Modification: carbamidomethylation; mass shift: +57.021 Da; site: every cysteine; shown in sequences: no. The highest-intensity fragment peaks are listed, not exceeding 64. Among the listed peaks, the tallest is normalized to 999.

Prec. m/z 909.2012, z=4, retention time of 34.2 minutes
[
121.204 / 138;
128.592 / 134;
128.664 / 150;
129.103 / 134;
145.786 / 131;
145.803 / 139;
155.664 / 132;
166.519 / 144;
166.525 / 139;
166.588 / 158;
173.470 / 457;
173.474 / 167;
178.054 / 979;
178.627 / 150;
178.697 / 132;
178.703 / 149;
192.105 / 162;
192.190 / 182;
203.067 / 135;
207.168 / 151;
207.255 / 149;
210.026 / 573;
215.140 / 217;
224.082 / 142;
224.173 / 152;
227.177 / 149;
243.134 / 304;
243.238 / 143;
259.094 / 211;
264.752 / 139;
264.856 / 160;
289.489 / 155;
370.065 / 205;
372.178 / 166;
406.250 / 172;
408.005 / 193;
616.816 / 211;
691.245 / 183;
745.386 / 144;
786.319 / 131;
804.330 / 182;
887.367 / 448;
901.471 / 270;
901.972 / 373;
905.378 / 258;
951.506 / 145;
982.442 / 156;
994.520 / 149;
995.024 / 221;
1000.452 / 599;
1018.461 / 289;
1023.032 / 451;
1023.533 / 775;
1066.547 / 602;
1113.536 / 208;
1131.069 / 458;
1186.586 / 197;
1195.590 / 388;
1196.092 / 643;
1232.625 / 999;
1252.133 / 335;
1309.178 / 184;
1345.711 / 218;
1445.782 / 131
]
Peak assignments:
406.25,y3 +MKK
1232.63,y10
616.82,y10++
1345.71,y11 +I
901.47,y15++
994.52,y17++ +SV
1023.03,y18++ +G
1066.55,y19++ +S
1131.07,y20++ +E
1195.59,y21++ +E
1252.13,y22++ +L
203.07,b2 +SD
691.25,b6
804.33,b7 +L
905.38,b8 +T
1018.46,b9 +L
129.10,y1-H2O
1186.59,y21-H2O++
786.32,b7-H2O
887.37,b8-H2O
1000.45,b9-H2O
1113.54,b10-H2O
215.14,internal LT
227.18,internal LI
243.13,internal EL
259.09,internal EE
372.18,internal EEL
901.97,y15++ M+1
995.02,y17++ M+1
1023.53,y18++ M+1
1196.09,y21++ M+1
Best candidate: SDTEEELTLILEESGSVEEVVIPKDEIEDMKK
Reliability: strong
Modifications: none | Elemental formula: C155H257N35O62S | Explained intensity: 61% | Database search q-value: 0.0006 | Taxon: Kuenenia stuttgartiensis | Measured neutral mass: 3632.776 Da | Residues the ladder does not order: S1-D2, T3-E6, S16-V17, E18-V21, P23-D29, M30-K32

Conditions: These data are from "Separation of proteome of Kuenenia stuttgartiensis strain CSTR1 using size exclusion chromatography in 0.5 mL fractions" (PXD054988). Sample origin: Candidatus Kuenenia stuttgartensis. Recorded for this sample: run type: fraction series; strain: CSTR1; material: cell extract; extract: size exclusion fraction F3 (0.5 mL); fraction: F3. Peptides were generated by digestion with trypsin. Fragmentation: HCD; instrument: Orbitrap Fusion.